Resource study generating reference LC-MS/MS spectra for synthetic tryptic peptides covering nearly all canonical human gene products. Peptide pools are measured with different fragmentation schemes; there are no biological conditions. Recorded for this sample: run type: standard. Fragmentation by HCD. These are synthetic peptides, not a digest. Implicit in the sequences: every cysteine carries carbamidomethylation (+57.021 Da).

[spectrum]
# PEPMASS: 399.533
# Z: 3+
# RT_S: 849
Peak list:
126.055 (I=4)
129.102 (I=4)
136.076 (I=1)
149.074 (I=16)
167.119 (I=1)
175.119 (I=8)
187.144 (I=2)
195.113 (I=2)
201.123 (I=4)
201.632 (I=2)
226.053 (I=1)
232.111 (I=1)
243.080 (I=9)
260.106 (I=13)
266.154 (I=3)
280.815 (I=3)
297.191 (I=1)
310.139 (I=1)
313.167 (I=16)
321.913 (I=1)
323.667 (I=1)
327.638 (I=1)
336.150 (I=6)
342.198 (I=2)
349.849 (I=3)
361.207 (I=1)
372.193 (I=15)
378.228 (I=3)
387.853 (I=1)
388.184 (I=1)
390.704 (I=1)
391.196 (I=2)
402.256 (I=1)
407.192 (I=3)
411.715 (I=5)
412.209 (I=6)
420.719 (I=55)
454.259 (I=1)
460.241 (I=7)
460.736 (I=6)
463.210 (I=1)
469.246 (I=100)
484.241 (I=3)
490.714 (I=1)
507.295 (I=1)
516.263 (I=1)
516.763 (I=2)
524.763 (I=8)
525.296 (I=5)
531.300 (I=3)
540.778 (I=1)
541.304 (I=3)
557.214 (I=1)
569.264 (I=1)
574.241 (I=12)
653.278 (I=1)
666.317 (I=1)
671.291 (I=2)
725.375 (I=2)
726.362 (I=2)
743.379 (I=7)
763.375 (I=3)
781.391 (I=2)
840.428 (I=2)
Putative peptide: MQPPPDEARR [near certain]
Modifications: none | Monoisotopic mass: 1195.5768 Da | Share of listed intensity explained: 74% | Precursor neutral mass: 1195.577 Da
Annotated peaks:
  167.119 int(PP-CO)
  175.119 y_1
  195.113 int(PP)
  201.632 y_3++
  232.111 a_2
  243.080 b_2-NH3
  260.106 b_2
  266.154 y_4++
  280.815 y_7+++
  310.139 int(PPD)
  313.167 y_8+++
  323.667 y_5++
  372.193 y_6++
  402.256 y_3
  407.192 int(PPPD)
  411.715 y_7-H2O++
  412.209 y_7-NH3++
  420.719 y_7++
  460.241 y_8-H2O++
  460.736 y_8-NH3++
  469.246 y_8++
  524.763 y_9-NH3++
  531.300 y_4
  569.264 int(PDEAR)
  666.317 int(PPDEAR)
  725.375 y_6-H2O
  743.379 y_6
  840.428 y_7